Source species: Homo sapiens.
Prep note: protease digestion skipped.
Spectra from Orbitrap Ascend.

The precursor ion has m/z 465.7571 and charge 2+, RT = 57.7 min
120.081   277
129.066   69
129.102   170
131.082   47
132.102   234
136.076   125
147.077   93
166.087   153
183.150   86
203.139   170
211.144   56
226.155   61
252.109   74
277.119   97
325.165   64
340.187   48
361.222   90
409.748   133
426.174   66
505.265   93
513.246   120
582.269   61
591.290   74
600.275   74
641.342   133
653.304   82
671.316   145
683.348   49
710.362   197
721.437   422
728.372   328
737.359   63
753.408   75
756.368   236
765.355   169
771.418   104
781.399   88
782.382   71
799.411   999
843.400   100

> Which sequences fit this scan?
- KPPNGFSAI (confidence 99%)

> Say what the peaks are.
120.081 immonium F | 132.102 y1+ | 203.139 y2+ | 226.155 b2+ | 513.246 int(PPNGF) | 600.275 int(PPNGFS) | 641.342 b6+ | 710.362 b7-H2O+ | 728.372 b7+ | 771.418 a8+ | 781.399 b8-H2O+ | 782.382 b8-NH3+ | 799.411 b8+
Further peaks fit a co-eluting peptide: SSGGHPLEF [z=2] - 166.087 y1+ | 426.174 b5+ | 505.265 y4+ | 756.368 y7+ | 765.355 b8+ | 843.400 y8+